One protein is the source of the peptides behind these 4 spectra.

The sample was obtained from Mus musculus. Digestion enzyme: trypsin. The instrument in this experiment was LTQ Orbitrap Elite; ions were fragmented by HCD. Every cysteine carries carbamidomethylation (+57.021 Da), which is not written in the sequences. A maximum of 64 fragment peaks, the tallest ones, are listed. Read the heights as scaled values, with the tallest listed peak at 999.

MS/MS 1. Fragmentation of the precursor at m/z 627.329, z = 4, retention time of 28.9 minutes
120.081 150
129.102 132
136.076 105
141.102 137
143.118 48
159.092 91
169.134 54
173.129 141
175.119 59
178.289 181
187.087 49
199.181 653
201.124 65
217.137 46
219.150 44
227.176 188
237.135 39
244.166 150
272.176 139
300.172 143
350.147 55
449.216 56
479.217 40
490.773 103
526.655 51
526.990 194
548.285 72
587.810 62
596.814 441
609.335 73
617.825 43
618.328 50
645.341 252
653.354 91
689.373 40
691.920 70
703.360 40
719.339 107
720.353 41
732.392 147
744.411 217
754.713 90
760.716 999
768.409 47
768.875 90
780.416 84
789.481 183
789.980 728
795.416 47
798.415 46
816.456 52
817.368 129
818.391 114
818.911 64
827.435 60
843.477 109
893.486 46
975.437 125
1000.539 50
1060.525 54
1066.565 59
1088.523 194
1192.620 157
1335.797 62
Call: LIPRDFWDSAIPDHVVPEMLR (99%)
Fragment ions:
120.081 → immonium F
159.092 → immonium W
175.119 → y1
199.181 → a2
227.176 → b2
237.135 → internal HV
350.147 → internal PDH
449.216 → internal PDHV
490.773 → y8++
548.285 → y4
587.810 → y10-H2O++
596.814 → y10++
645.341 → y5
653.354 → y11++
732.392 → y13++
744.411 → y6
760.716 → y19+++
798.415 → y20+++
817.368 → internal PRDFWD
843.477 → y7
1192.620 → y10

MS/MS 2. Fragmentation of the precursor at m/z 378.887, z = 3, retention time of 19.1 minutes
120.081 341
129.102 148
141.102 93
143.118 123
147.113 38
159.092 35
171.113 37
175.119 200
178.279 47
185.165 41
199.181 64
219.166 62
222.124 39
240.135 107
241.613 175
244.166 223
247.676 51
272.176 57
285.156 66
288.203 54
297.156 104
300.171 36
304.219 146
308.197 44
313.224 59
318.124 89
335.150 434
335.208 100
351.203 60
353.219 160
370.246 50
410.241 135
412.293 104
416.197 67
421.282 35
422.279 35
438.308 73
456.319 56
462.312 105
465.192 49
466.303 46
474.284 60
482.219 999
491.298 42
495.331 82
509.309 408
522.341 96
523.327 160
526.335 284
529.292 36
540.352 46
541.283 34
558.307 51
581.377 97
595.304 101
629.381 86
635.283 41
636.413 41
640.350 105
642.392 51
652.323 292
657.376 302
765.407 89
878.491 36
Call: QKLLGLFCR (99%)
Fragment ions:
120.081 → b2-H2O++
143.118 → internal LG-CO
171.113 → internal LG
175.119 → y1
240.135 → b2-NH3
241.613 → y3++
318.124 → y2-NH3
335.150 → y2
353.219 → b3-NH3
370.246 → b3
412.293 → internal KLLG
465.192 → y3-NH3
466.303 → b4-NH3
482.219 → y3
522.341 → b5-H2O
523.327 → b5-NH3
540.352 → b5
595.304 → y4
636.413 → b6-NH3
652.323 → y5
765.407 → y6
878.491 → y7

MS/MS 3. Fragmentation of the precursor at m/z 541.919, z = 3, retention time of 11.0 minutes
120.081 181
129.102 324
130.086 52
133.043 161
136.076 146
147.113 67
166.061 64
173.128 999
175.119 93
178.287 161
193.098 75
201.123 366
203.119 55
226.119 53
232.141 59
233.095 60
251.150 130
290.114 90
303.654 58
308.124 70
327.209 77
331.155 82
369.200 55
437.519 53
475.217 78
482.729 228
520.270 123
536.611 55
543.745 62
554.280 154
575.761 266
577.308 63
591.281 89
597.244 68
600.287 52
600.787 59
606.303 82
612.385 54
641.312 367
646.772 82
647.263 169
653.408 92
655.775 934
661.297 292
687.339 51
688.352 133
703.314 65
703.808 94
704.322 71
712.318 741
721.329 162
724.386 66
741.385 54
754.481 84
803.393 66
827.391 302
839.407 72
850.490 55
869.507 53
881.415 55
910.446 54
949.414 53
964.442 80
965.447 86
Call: SLICGEHWSGGAHGR (99%)
Fragment ions:
133.043 → immonium C(cam)
173.128 → a2
175.119 → y1
201.123 → b2
232.141 → y2
369.200 → y3
437.519 → y12+++
475.217 → y13+++
482.729 → y9++
554.280 → y6
575.761 → y11++
641.312 → y7
646.772 → y12-H2O++
647.263 → y12-NH3++
655.775 → y12++
703.314 → y13-H2O++
703.808 → y13-NH3++
712.318 → y13++
827.391 → y8
964.442 → y9
965.447 → y9 isotope

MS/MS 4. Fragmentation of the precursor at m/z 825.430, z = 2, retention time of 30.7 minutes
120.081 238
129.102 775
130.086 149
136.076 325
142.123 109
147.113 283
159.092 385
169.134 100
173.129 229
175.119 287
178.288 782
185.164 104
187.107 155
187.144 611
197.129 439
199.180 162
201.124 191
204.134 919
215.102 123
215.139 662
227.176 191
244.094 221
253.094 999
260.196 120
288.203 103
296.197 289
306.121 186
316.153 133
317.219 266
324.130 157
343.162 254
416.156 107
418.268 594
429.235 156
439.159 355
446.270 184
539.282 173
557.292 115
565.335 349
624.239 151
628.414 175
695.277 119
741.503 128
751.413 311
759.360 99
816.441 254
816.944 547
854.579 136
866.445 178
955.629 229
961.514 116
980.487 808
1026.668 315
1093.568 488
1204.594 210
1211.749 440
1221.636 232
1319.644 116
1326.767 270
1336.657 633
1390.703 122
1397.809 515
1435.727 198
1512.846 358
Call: LTVDQINDWFTIGK (99%)
Fragment ions:
120.081 → immonium F
129.102 → y1-H2O
130.086 → y1-NH3
147.113 → y1
159.092 → immonium W
173.129 → internal TV-CO
187.107 → y2-NH3
187.144 → a2
197.129 → b2-H2O
201.124 → internal TV
204.134 → y2
215.102 → internal VD
215.139 → b2
244.094 → internal DQ
296.197 → b3-H2O
316.153 → internal TVD
317.219 → y3
343.162 → internal VDQ
416.156 → internal NDW
418.268 → y4
429.235 → b4
539.282 → b5-H2O
557.292 → b5
565.335 → y5
751.413 → y6
866.445 → y7
980.487 → y8
1093.568 → y9
1204.594 → y10-NH3
1221.636 → y10
1319.644 → y11-NH3
1336.657 → y11
1435.727 → y12

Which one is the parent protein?
ATP-dependent RNA helicase TDRD9 (Tdrd9, Q14BI7).

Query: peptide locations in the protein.
LTVDQINDWFTIGK (5-18), LIPRDFWDSAIPDHVVPEMLR (509-529), SLICGEHWSGGAHGR (1023-1037), QKLLGLFCR (1322-1330).

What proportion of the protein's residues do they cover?
59 of the 1383 residues, or 4%.